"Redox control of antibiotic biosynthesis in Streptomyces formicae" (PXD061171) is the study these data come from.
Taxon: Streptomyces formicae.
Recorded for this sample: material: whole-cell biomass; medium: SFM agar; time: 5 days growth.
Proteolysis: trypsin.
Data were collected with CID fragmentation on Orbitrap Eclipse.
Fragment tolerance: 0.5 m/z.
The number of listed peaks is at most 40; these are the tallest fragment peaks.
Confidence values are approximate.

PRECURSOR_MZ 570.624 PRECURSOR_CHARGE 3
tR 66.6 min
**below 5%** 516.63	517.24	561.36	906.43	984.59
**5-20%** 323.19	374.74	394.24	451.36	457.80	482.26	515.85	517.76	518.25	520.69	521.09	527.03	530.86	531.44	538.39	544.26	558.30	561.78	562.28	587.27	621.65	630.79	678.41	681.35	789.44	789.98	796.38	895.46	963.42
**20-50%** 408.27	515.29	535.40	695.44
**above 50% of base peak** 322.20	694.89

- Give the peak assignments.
  322.20 -> y2; 408.27 -> b5^2; 457.80 -> b6^2; 515.29 -> b7^2; 517.24 -> y8^2; 678.41 -> b4; 681.35 -> y5; 694.89 -> b10^2; 796.38 -> y6; 895.46 -> y7

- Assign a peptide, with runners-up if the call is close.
  (+304.21)-SQTGHVDPFDFR
Probability correct: 99%
Competing matches: none